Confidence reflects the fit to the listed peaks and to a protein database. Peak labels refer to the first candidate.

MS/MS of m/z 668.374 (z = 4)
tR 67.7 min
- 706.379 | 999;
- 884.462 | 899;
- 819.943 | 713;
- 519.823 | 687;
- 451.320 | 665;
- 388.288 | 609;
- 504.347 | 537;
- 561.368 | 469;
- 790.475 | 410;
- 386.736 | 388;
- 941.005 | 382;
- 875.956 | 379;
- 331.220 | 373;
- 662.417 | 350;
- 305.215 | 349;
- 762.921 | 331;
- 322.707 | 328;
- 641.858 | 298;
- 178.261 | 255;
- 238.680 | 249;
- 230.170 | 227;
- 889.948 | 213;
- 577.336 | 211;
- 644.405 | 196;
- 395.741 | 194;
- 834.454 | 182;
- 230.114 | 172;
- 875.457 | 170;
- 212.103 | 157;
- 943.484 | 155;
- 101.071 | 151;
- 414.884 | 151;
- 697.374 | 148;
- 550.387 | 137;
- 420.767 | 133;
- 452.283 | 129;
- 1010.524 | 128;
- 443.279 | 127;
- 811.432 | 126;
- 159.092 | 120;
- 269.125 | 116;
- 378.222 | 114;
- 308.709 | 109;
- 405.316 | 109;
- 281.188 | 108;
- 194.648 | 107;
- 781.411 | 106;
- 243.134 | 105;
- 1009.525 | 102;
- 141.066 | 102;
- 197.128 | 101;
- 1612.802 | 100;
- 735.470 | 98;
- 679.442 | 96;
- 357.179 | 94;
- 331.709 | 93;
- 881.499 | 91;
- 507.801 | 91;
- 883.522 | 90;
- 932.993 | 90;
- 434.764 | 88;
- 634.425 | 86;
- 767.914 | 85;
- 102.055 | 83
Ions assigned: 451.32: y1 +K(tmtpro); 735.47: y4 +NGL; 519.82: y6 2+ +FR; 577.34: y7 2+ +D; 641.86: y8 2+ +E; 706.38: y9 2+ +E; 762.92: y10 2+ +I; 819.94: y11 2+ +N; 884.46: y12 2+ +E; 941.01: y13 2+ +I; 504.35: b2 +K(tmtpro)A; 561.37: b3 +G; 281.19: b3 2+; 662.42: b4 +T; 331.71: b4 2+; 790.48: b5 +Q; 395.74: b5 2+; 452.28: b6 2+ +I; 697.37: y9-H2O 2+; 811.43: y11-NH3 2+; 875.46: y12-H2O 2+; 875.96: y12-NH3 2+; 644.41: b4-H2O; 322.71: b4-H2O 2+; 386.74: b5-H2O 2+; 443.28: b6-H2O 2+; 507.80: b7-H2O 2+; 405.32: a1; 634.43: a4; 212.10: internal-TQ-H2O; 230.11: internal-TQ; 243.13: internal-IE; 357.18: internal-IEN; 101.07: immonium Q; 102.06: immonium E; 305.22: intact tag
Proposed peptide: K(tmtpro)AGTQIENIEEDFRNGLK(tmtpro) (confidence 0.99)
PTMs: a TMTpro tag on K1 and a TMTpro tag on K18 | Calculated monoisotopic mass: 2669.4634 Da | Explained intensity: 71% | Backbone bonds with an ion: 13 of 17 | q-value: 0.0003 | Precursor neutral mass: 2669.467 Da

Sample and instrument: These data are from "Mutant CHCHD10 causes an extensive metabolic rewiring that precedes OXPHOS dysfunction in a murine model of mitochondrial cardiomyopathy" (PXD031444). Derived from Mus musculus. Sample details: material: heart. Digestion protease: trypsin. Instrument: Orbitrap Fusion Lumos; fragmentation: HCD.